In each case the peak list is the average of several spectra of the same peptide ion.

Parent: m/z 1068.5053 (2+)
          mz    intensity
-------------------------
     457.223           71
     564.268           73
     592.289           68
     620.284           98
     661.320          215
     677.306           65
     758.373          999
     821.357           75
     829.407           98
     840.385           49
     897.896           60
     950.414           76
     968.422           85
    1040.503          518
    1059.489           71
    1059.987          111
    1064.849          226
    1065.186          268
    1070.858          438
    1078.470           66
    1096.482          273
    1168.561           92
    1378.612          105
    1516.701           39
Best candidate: ELVDYGGSFQPNAPPPYER
Reliability: confident
Explained intensity: 78% | Cleavages seen: 11 of 18 | Order not fixed by the main ion series: E1-V3, G7-S8, P11-N12, P16-R19
Interpreted peaks: y6 at 758.373, y9 at 1040.503, b10 at 1096.482, y5 at 661.320, precursor-NH3++ at 1059.987, b13 at 1378.612, b5 at 620.284, y7 at 829.407, y10 at 1168.561, b9 at 968.422, b9-H2O at 950.414, b8 at 821.357, y4 at 564.268, b4 at 457.223, precursor-H2O++ at 1059.489, a5 at 592.289, b10-H2O at 1078.470, b6 at 677.306, y16++ at 897.896, y15++ at 840.385, y14 at 1516.701

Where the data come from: Taxon: Zea mays. Fragmentation mode: CID.